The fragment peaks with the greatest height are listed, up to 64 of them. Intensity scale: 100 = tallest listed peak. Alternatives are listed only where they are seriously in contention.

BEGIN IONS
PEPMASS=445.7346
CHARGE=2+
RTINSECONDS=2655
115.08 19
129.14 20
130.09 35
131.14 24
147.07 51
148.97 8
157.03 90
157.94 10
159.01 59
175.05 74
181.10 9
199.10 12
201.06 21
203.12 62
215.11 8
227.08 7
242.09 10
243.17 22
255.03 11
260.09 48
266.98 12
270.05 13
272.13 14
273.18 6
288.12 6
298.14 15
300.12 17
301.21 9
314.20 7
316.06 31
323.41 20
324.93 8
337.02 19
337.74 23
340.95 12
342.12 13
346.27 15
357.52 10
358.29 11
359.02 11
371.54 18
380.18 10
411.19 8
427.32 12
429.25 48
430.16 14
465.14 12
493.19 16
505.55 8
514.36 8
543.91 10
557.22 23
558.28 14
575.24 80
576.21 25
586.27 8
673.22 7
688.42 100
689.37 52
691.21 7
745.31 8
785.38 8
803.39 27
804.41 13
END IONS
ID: SDLEWLK
Probability: 0.95
Mods: none | Molecular formula: C41H63N9O13 | Theoretical neutral mass: 889.4545 Da | Precursor mass error: +0.1 ppm | Protein match: Nebulin (NEB, P20929) | Order not fixed by the main ion series: E4-W5
Ion assignments: 129.14 y1-H2O, 130.09 y1-NH3, 147.07 y1, 159.01 imm. W, 175.05 a2, 203.12 b2, 243.17 y2-NH3, 260.09 y2, 298.14 b3-H2O, 316.06 b3, 429.25 y3-NH3, 430.16 y3-NH3 iso1, 575.24 y4, 576.21 y4 iso1, 688.42 y5, 689.37 y5 iso1, 785.38 y6-H2O, 803.39 y6, 804.41 y6 iso1

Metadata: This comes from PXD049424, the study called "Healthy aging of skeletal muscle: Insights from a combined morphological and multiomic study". Organism of origin: Homo sapiens. Experimental condition: material: skeletal muscle biopsy; clinical group: healthy (no neuromuscular disorder); extract: whole tissue protein lysate, tryptic digest. Peptides were produced with trypsin as the protease. Mass spectrometer: Orbitrap Fusion Lumos. Fragmentation method: HCD. Fragment tolerance: 0.5 m/z.